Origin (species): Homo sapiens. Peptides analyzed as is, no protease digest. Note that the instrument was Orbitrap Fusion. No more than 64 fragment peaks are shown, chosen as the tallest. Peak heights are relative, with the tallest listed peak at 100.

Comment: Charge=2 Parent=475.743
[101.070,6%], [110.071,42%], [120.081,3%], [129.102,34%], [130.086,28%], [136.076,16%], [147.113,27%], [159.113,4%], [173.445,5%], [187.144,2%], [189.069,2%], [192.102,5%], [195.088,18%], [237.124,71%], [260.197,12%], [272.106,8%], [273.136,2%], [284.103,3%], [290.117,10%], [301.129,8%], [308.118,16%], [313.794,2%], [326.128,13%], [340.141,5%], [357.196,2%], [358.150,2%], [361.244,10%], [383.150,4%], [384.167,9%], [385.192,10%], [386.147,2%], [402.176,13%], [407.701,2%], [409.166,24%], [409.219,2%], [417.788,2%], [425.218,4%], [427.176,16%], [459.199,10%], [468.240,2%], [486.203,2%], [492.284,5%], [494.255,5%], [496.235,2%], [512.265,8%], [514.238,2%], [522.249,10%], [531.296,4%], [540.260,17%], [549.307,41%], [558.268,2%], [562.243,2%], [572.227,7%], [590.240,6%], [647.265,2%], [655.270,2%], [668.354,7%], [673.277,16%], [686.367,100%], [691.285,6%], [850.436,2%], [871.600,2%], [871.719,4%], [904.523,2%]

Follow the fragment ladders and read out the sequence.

The neutral mass of the precursor (m/z 475.743, 2+) is 949.471 Da.

From the C-terminus, the y series, with water plus one proton (19.018) as its origin:
y1 147.113: +128.095 = K
y2 260.197: +113.084 = L/I
y3 361.244: +101.047 = T
y4 492.284: +131.040 = M
y5 549.307: +57.023 = G
y6 686.367: +137.060 = H
Difference between MH+ and the last y ion: 264.11 = a gap consistent with T + Y

Series: b; read from: N-terminus; start: a proton (1.007):
b(n) 402.176: +401.169 = an open gap
b(n) 459.199: +57.023 = G
b(n) 590.240: +131.041 = M
b(n) 691.285: +101.045 = T
Last b -> MH+ - H2O (whole peptide): 241.18 = a gap consistent with K + L/I

That gives <264.11>HGMTLK; these steps do not settle the rest. L is written for L/I.

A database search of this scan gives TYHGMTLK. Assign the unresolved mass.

TY weighs 264.111, for the gap of 264.11.
Calculated mass 949.469 Da; observed 949.471 Da.

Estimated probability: 99%
Peak assignments: {"y6": 686.37, "a2": 237.12, "imm(H)": 110.07, "y5": 549.31, "y1-18": 129.10, "y1-17": 130.09, "y1": 147.11, "int. HG": 195.09, "imm(Y)": 136.08, "b6-18": 673.28, "int. HGMT": 427.18, "b3": 402.18, "int. HGM": 326.13, "y2": 260.20, "b4": 459.20, "int. GMT": 290.12, "y3": 361.24, "b3-18": 384.17, "int. GMT-18": 272.11, "int. YH": 301.13, "b5-18": 572.23, "y6-18": 668.35, "b6": 691.29, "b5": 590.24, "y4": 492.28, "y7(2+)": 425.22, "y5-18": 531.30, "int. YHG": 358.15, "a5": 562.24, "int. YH-28": 273.14, "int. GM": 189.07}